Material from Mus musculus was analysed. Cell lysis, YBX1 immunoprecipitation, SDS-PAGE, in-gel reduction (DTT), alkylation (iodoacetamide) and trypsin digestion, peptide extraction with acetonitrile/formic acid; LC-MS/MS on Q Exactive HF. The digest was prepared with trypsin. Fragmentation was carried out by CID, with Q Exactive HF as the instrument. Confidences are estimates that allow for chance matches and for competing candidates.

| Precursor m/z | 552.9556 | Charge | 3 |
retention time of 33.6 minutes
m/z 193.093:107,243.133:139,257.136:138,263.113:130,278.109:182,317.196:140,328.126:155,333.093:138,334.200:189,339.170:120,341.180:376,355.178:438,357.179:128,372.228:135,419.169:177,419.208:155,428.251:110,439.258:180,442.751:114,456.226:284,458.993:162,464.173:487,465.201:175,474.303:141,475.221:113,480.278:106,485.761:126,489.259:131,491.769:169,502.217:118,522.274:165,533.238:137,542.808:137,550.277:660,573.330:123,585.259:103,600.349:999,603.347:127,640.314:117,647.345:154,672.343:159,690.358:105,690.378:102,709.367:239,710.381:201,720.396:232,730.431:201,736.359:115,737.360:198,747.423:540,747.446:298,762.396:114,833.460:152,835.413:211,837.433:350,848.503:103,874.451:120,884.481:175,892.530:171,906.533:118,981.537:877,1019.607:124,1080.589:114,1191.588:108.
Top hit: [+57.0215]-YGGELVPHFPAWVK - 70%
Precursor neutral mass: 1655.845 Da
Annotation:
600.349,y5
747.423,y6 +F
884.481,y7 +H
442.751,y7 2+
981.537,y8 +P
1080.589,y9 +V
690.378,y12 2+ +GEL
278.109,b2 +[+57.0215]-YG
464.173,b4 +GE
710.381,y13-NH3 2+
355.178,internal PAW
357.179,internal GGEL
439.258,internal ELVP
550.277,internal PHFPA
736.359,internal PHFPAW